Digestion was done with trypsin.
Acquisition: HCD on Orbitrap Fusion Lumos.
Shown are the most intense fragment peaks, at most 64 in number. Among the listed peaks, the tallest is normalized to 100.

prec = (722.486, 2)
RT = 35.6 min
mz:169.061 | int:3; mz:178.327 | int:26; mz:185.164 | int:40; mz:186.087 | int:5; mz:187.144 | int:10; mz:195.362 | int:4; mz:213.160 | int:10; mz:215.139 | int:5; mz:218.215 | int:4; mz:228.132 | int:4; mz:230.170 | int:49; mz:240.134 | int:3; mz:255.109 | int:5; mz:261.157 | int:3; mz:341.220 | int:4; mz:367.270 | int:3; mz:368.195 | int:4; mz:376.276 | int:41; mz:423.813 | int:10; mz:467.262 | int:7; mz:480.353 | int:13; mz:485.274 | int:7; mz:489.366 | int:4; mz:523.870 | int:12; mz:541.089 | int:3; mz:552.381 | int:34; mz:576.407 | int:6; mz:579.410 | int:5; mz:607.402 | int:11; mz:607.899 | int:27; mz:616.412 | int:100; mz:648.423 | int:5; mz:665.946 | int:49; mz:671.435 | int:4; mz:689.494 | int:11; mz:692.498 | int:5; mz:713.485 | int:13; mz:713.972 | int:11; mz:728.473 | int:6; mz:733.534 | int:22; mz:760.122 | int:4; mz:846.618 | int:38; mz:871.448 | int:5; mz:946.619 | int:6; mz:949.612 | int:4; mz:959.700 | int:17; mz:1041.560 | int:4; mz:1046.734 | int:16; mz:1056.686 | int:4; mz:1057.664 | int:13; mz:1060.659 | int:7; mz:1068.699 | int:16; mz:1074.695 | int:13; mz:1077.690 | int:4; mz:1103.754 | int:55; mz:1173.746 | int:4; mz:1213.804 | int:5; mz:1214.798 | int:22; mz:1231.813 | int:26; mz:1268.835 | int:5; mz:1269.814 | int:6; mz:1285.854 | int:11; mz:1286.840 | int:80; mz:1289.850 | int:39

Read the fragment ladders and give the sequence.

The neutral mass of the precursor (m/z 722.486, 2+) is 1442.957 Da.

y ions, from the C-terminus, starting at water plus a proton (19.018):
y1 376.276: +357.258 = K(+229.16)
y2 733.534: +357.258 = K(+229.16)
y3 846.618: +113.084 = L/I
y4 959.700: +113.082 = L/I
y5 1046.734: +87.034 = S
y6 1103.754: +57.020 = G
y7 1231.813: +128.059 = Q
From the last y ion to the whole peptide (MH+): 212.15 = a gap, perhaps L/I + V

The b-ion series, read from the N-terminus, with a start of 1.007 (one proton):
b2 213.160: +212.153 = a gap, perhaps L/I + V
b3 341.220: +128.060 = Q
b5 485.274: +144.054 = a gap, perhaps G + S
b? 1068.699: +583.425 = an unassigned stretch
Step from the final b ion to the whole peptide (MH+ - H2O): 357.26 = K(+229.16)

The steps fix <212.153>QGSLLK[TMT6plex]K[TMT6plex], where a mass stands for residues that they leave open. Mass does not tell L from I, so L stands for either.

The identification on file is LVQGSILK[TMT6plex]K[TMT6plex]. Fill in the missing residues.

- LV: calculated 212.152, observed 212.153
Whole peptide: calculated 1442.959 Da, measured 1442.957.

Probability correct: 0.99
Peak identities: 185.164 (a2), 186.087 (internal QG), 213.160 (b2), 228.132 (internal VQ), 230.170 (tag ion), 341.220 (b3), 376.276 (y1), 467.262 (b5-H2O), 480.353 (y4^2), 485.274 (b5), 523.870 (y5^2), 552.381 (y6^2), 607.402 (y7-H2O^2), 607.899 (y7-NH3^2), 616.412 (y7^2), 665.946 (y8^2), 713.485 (prec-H2O^2), 713.972 (prec-NH3^2), 733.534 (y2), 846.618 (y3), 959.700 (y4), 1046.734 (y5), 1068.699 (b8), 1103.754 (y6), 1213.804 (y7-H2O), 1214.798 (y7-NH3), 1231.813 (y7)